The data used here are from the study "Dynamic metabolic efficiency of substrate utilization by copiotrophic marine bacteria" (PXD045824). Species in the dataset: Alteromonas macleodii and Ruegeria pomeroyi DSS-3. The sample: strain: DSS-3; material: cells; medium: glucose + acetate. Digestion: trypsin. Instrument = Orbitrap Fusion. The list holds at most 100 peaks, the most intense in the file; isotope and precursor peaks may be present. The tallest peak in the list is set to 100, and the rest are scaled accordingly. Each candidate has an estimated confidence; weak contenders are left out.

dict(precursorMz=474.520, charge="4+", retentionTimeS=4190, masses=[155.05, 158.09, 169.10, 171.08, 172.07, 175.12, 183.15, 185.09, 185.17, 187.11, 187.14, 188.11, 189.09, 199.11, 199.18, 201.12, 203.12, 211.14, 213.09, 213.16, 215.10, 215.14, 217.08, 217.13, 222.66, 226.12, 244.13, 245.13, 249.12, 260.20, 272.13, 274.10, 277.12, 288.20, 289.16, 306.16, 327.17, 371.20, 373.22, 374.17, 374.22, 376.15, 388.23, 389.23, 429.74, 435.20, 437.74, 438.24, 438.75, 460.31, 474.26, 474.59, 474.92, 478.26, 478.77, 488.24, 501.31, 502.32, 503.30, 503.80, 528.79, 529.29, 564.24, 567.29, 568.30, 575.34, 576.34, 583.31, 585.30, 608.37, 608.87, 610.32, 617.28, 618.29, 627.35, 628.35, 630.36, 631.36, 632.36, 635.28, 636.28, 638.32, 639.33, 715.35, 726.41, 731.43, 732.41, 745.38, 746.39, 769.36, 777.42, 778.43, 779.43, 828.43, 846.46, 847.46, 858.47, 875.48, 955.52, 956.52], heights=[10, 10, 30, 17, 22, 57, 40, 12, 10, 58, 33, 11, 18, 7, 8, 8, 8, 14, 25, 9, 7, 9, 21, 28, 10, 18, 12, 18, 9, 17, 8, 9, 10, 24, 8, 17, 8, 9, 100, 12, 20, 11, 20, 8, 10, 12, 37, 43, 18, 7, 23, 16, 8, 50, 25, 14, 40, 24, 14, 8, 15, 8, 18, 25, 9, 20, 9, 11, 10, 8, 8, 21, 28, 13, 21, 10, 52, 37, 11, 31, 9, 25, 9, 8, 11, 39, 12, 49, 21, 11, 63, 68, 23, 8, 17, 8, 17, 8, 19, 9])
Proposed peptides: {"GNVDKIVLTPIKEDPTR": "99%"}
Modifications: none; Elemental formula: C83H143N23O27; Monoisotopic mass: 1894.0524 Da; Share of listed intensity explained: 31%; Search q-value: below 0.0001; Organism: Ruegeria pomeroyi
Fragment assignments: b(2)-NH3 155.05, y(1)-NH3 158.09, b(2) 172.07, y(1) 175.12, b(5)-NH3(2+) 249.12, y(3) 373.22, y(3) M+1 374.22, y(7)(2+) 429.74, y(8)(2+) 478.26, y(8)(2+) M+1 478.77, y(4) 488.24, y(9)(2+) 528.79, y(9)(2+) M+1 529.29, y(15)(3+) 575.34, PIKED internal 583.31, b(6)-NH3 610.32, y(5) 617.28, y(5) M+1 618.29, b(6) 627.35, b(6) M+1 628.35, p(3+) 632.36, b(7) 726.41, y(6) 745.38, y(6) M+1 746.39, y(7) 858.47, y(8) 955.52, y(8) M+1 956.52
Probable co-eluting peptide: APFELVNR [z=2] - b(2) 169.10, y(2) 289.16, y(3) 388.23, y(4) 501.31, y(5) 630.36, y(6) 777.42